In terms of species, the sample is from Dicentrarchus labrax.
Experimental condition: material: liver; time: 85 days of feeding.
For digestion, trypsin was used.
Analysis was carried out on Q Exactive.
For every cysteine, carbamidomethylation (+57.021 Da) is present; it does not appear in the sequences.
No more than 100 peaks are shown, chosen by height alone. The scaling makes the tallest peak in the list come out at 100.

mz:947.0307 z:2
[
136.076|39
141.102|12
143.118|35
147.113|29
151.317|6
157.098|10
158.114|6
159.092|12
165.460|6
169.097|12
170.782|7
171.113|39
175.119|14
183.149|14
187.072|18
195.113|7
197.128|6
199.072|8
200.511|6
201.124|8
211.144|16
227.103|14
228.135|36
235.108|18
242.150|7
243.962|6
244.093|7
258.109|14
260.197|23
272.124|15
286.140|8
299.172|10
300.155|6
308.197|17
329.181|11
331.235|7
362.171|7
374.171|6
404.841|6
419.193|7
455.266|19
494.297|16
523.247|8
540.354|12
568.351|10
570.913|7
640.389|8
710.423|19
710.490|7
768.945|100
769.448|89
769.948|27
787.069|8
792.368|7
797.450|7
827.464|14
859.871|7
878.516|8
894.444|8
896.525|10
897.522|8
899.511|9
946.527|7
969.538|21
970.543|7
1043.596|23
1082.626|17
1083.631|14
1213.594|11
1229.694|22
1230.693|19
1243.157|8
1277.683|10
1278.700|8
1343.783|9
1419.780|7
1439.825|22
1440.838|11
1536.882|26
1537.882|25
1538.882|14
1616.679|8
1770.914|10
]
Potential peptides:
1) AVGEPPLFLAASVFYAIK	high
Modifications: none
Precursor error: +1.1 ppm
Share of listed intensity explained: 65%
Bonds covered: 12 of 17
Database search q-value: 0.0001
Assignments: 136.076 imm(Y); 143.118 a2; 147.113 y1; 157.098 int(VG); 171.113 b2; 183.149 int(PL-CO); 187.072 int(GE); 195.113 int(PP); 211.144 int(PL); 227.103 int(EP); 228.135 b3; 235.108 int(YA); 260.197 y2; 286.140 int(VGE); 308.197 int(PPL); 329.181 int(AASV); 331.235 y3; 455.266 int(PPLF); 494.297 y4; 568.351 int(PPLFL); 768.945 y14²⁺; 769.448 y14²⁺+i; 769.948 y14²⁺+2i; 827.464 y7; 969.538 y9; 970.543 y9+i; 1082.626 y10; 1083.631 y10+i; 1229.694 y11; 1230.693 y11+i; 1439.825 y13; 1440.838 y13+i; 1536.882 y14; 1537.882 y14+i; 1538.882 y14+2i